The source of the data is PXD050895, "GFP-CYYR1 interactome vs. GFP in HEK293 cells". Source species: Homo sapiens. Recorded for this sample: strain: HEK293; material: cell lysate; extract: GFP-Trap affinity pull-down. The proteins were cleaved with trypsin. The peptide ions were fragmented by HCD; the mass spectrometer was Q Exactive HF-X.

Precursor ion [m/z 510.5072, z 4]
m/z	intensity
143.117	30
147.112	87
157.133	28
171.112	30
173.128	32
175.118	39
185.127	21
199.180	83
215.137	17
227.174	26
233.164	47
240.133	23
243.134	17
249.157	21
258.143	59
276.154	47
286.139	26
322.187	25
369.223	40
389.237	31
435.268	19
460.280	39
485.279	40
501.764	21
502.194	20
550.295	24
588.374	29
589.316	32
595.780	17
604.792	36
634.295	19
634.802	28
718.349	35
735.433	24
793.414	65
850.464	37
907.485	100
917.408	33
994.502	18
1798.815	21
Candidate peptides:
* AM(+15.99)REENGLKYIEEAIEK, very high, 99%
Chemical formula: C87H143N23O31S | Monoisotopic mass: 2038.0041 Da | Intensity explained: 31% | Cleavages seen: 9 of 16 | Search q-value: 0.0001 | Protein's organism: Homo sapiens | Order not fixed by the main ion series: A1-L8
Peak annotations: 147.112 = y1 | 258.143 = y2-H2O | 276.154 = y2 | 460.280 = y4 | 604.792 = b10 2+ | 718.349 = y6 | 917.408 = b8 | 589.316 = y5 | 389.237 = y3 | 994.502 = y8 | 595.780 = b10-H2O 2+
Another precursor seems to contribute: IGDFGLATVK, 2+, precursor 510.79. Ions: 171.112 = b2 | 286.139 = b3 | 735.433 = y7 | 850.464 = y8 | 907.485 = y9